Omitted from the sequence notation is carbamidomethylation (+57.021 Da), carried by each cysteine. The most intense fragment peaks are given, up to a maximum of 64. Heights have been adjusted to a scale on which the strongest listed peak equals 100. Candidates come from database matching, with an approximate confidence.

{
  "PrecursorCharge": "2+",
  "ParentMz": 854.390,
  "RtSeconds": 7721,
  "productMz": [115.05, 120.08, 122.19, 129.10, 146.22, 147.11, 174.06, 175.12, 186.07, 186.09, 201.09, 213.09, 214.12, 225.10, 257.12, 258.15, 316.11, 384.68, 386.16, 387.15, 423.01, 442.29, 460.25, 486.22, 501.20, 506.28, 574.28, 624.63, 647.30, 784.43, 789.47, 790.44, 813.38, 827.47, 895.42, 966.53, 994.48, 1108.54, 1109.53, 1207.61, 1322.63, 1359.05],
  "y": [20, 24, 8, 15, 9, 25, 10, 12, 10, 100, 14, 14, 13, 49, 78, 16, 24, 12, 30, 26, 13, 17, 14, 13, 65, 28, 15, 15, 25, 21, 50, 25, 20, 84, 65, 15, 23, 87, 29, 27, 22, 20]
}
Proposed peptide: [+43.0058]-AAAEDVNVTFEDQQK
Probability: 90%
Calculated monoisotopic mass: 1706.7748 Da
Backbone bonds with an ion: 10 of 14
Protein: Prefoldin subunit 4 (PFDN4, Q9NQP4)
Species: Homo sapiens
Measured neutral mass: 1706.765 Da
Order taken from the database: T9-F10, E11-Q14
Annotation: 147.11 y(1) | 647.30 y(5) | 895.42 y(7) | 994.48 y(8) | 1108.54 y(9) | 1207.61 y(10) | 1322.63 y(11) | 115.05 b(1) | 186.09 b(2) | 257.12 b(3) | 386.16 b(4) | 501.20 b(5) | 813.38 b(8) | 129.10 y(1)-18 | 258.15 y(2)-17 | 201.09 int(AE) | 214.12 int(VN) | 316.11 int(AED) | 387.15 int(AAED) | 120.08 F immonium

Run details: Species of origin: Homo sapiens. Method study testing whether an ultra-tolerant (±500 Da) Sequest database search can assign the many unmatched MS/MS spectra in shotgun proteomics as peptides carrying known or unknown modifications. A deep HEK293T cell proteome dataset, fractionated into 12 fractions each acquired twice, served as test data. The sample: strain: HEK293T; material: cells; method: Q Exactive, data-dependent MS/MS. Enzymatic digestion was performed using trypsin. Fragmentation: HCD.